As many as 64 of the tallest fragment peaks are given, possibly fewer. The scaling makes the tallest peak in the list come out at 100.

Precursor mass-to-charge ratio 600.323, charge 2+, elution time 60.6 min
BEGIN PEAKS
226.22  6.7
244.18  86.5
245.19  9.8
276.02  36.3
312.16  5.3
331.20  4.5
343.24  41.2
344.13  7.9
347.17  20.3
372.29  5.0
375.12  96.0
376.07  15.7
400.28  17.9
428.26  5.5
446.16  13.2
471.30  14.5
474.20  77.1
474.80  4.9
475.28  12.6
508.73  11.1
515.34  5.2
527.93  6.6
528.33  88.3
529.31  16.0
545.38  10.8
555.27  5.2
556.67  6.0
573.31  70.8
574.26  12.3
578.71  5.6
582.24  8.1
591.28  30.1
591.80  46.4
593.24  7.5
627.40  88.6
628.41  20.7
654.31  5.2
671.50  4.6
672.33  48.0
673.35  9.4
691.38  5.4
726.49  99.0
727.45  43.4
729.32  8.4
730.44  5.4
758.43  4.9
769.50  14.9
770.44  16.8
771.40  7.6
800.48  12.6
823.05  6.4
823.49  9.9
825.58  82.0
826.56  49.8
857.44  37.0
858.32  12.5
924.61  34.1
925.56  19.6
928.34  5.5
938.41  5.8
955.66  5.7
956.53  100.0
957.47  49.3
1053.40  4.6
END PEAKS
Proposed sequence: C[Carbamidomethyl]DVVVVGAGVPK (99%)
Modified residues: carbamidomethylation on C1
Monoisotopic mass: 1198.6380 Da
Explained intensity: 86%
Bonds covered: 9 of 11
From protein: Gfo/Idh/MocA-like oxidoreductase N-terminal domain-containing protein (AB1Y20_000186, A0AB34K8N8)
Protein positions: 41-52
Neutral mass: 1198.631 Da
Fragment annotation:
BEGIN PEAKS
226.22  6.7 <y2-H2O>
244.18  86.5 <y2>
245.19  9.8 <?>
276.02  36.3 <b2>
312.16  5.3 <?>
331.20  4.5 <?>
343.24  41.2 <y3>
344.13  7.9 <?>
347.17  20.3 <a3>
372.29  5.0 <?>
375.12  96.0 <b3>
376.07  15.7 <b3 isotope>
400.28  17.9 <y4>
428.26  5.5 <?>
446.16  13.2 <a4>
471.30  14.5 <y5>
474.20  77.1 <b4>
474.80  4.9 <?>
475.28  12.6 <?>
508.73  11.1 <?>
515.34  5.2 <?>
527.93  6.6 <?>
528.33  88.3 <y6>
529.31  16.0 <y6 isotope>
545.38  10.8 <a5>
555.27  5.2 <b5-H2O>
556.67  6.0 <?>
573.31  70.8 <b5>
574.26  12.3 <b5 isotope>
578.71  5.6 <?>
582.24  8.1 <?>
591.28  30.1 <?>
591.80  46.4 <prec-H2O^2>
593.24  7.5 <?>
627.40  88.6 <y7>
628.41  20.7 <y7 isotope>
654.31  5.2 <b6-H2O>
671.50  4.6 <?>
672.33  48.0 <b6>
673.35  9.4 <b6 isotope>
691.38  5.4 <?>
726.49  99.0 <y8>
727.45  43.4 <y8 isotope>
729.32  8.4 <b7>
730.44  5.4 <?>
758.43  4.9 <?>
769.50  14.9 <?>
770.44  16.8 <?>
771.40  7.6 <?>
800.48  12.6 <b8>
823.05  6.4 <?>
823.49  9.9 <?>
825.58  82.0 <y9>
826.56  49.8 <y9 isotope>
857.44  37.0 <b9>
858.32  12.5 <b9 isotope>
924.61  34.1 <y10>
925.56  19.6 <y10 isotope>
928.34  5.5 <?>
938.41  5.8 <b10-H2O>
955.66  5.7 <?>
956.53  100.0 <b10>
957.47  49.3 <b10 isotope>
1053.40  4.6 <?>
END PEAKS

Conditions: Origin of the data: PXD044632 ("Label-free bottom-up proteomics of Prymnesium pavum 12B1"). The sample analysed here came from Prymnesium parvum. Sample conditions: strain: 12B1; material: lyophilized cell pellet; extract: tryptic peptides (urea/SDS lysate). The protease used was trypsin. Spectra were recorded on Orbitrap Fusion using CID fragmentation. The fragment scans are low resolution (about ±0.5 m/z).